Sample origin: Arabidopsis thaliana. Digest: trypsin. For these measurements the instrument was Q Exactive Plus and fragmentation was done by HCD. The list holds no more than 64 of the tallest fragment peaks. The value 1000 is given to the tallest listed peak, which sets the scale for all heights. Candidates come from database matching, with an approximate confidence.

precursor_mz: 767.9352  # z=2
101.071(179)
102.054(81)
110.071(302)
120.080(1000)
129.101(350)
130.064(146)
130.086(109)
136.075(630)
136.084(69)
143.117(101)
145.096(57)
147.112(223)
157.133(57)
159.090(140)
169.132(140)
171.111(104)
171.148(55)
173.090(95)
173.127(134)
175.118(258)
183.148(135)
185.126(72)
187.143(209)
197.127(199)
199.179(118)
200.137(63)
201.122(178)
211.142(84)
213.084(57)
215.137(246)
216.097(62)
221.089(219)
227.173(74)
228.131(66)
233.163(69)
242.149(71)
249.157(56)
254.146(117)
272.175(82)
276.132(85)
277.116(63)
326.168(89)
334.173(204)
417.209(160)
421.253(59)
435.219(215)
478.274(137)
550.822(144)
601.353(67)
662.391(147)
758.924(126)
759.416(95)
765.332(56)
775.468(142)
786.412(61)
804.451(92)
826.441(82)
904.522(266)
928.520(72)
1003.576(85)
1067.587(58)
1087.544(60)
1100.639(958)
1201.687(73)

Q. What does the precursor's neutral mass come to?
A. Take the m/z, subtract 1.00728, multiply what remains by 2, and you get 1533.856 Da.

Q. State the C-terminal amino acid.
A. Arginine, written R.

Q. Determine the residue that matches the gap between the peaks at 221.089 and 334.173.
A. Here the gap is 113.084, a match for leucine or isoleucine (L/I) with its residue mass of 113.084.

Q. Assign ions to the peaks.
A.
175.118: y1 +R
421.253: y3 +FV
478.274: y4 +G
662.391: y6 +AL
775.468: y7 +L
904.522: y8 +E
1003.576: y9 +V
1100.639: y10 +P
550.822: y10 2+
1201.687: y11 +T
601.353: y11 2+
221.089: b2 +YG
334.173: b3 +L
435.219: b4 +T
417.209: b4-H2O
758.924: parent-H2O 2+
759.416: parent-NH3 2+
143.117: int. GL-CO
157.133: int. LA-CO
169.132: int. PV-CO
171.111: int. GL
185.126: int. LA
187.143: int. LT-CO
197.127: int. PV
215.137: int. LT
242.149: int. ALG
326.168: int. PVE
102.054: E immonium
120.080: F immonium
136.075: Y immonium

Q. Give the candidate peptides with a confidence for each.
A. YGLTPVELALGFVR (confidence 99%)

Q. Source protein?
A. F19P19.12 protein (F19P19.12, P93818), residues 387 to 400 (shared; other genes: 3).